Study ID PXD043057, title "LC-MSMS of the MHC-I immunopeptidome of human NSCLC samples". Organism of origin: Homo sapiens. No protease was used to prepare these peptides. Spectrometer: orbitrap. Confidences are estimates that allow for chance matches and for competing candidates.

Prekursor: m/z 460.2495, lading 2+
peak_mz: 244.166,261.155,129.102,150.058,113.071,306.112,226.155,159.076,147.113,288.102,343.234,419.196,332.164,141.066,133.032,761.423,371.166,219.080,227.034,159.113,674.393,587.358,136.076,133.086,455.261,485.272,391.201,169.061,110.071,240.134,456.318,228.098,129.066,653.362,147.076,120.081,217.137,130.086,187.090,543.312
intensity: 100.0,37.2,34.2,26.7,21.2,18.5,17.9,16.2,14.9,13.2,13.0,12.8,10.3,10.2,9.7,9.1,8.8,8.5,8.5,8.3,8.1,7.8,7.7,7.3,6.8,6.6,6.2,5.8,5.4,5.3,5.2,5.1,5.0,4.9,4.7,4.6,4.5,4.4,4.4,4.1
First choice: GTSSMIVPK
Conf.: high
Mods: none
Formula: C39H70N10O13S
Matched intensity: 59%
Protein: F-box/WD repeat-containing protein 1A (BTRC, Q9Y297)
Residues: 114-122
Taxon: Homo sapiens
Order not shown by the fragments: G1-T2
Fragment matches: y1-H2O = 129.102, y1-NH3 = 130.086, b2-H2O = 141.066, y1 = 147.113, b2 = 159.076, y2-H2O = 226.155, b3-H2O = 228.098, y2 = 244.166, int(SSM-H2O) = 288.102, int(SSM) = 306.112, int(SMI) = 332.164, y3 = 343.234, int(SSMI) = 419.196, y4 = 456.318, y5 = 587.358, y6 = 674.393, y7 = 761.423